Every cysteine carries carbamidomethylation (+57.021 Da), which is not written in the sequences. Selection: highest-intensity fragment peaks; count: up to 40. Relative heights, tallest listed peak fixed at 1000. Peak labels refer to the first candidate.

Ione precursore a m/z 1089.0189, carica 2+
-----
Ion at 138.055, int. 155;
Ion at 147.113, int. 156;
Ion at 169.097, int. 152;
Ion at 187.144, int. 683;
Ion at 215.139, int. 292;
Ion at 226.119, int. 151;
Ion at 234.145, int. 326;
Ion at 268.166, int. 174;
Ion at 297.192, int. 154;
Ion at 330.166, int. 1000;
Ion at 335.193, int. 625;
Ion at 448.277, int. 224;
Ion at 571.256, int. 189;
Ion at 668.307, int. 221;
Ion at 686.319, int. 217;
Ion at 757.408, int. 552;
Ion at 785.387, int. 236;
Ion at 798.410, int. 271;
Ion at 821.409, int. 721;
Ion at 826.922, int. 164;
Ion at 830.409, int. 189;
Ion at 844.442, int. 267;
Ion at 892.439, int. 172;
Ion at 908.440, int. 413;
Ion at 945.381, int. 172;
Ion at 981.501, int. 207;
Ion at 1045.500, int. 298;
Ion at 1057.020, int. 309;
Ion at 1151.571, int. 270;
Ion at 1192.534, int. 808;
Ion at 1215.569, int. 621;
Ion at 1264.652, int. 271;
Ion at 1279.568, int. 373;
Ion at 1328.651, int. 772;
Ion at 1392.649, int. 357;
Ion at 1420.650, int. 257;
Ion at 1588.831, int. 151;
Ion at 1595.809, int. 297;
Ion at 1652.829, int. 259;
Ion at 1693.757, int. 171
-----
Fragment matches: 147.113 is y1+, 169.097 is int(PA), 187.144 is a2+, 215.139 is b2+, 226.119 is int(GPA), 234.145 is y2+, 268.166 is int(PAV), 330.166 is b3+, 335.193 is y3+, 448.277 is y4+, 668.307 is b7-H2O+, 686.319 is b7+, 757.408 is y7-CH4SO+, 785.387 is b8+, 798.410 is y15-CH4SO++, 821.409 is y7+, 830.409 is y15++, 844.442 is y8-CH4SO+, 908.440 is y8+, 981.501 is y9-CH4SO+, 1045.500 is y9+, 1057.020 is precursor-CH4SO++, 1192.534 is y10+, 1215.569 is y11-CH4SO+, 1279.568 is y11+, 1328.651 is y12-CH4SO+, 1392.649 is y12+, 1595.809 is y15-CH4SO+, 1652.829 is y16-CH4SO+
Interpretation: TIDMGPAVISM(+15.99)HSPM(+15.99)EITSK
Match confidence: high, 99%
Could also be: none close
Formula: C91H153N23O32S3
Monoisotopic mass: 2176.0214 Da
Precursor mass error: +0.8 ppm
Matched intensity: 84%
Cleavages seen: 14 of 19
Precursor neutral mass: 2176.023 Da

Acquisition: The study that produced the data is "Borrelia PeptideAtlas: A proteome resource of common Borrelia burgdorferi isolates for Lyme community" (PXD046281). Species of origin: Borreliella burgdorferi. Sample conditions: run type: fraction series; strain: B31-5A4; extract: total proteome, high pH reversed-phase fractionation; fraction: fraction 6.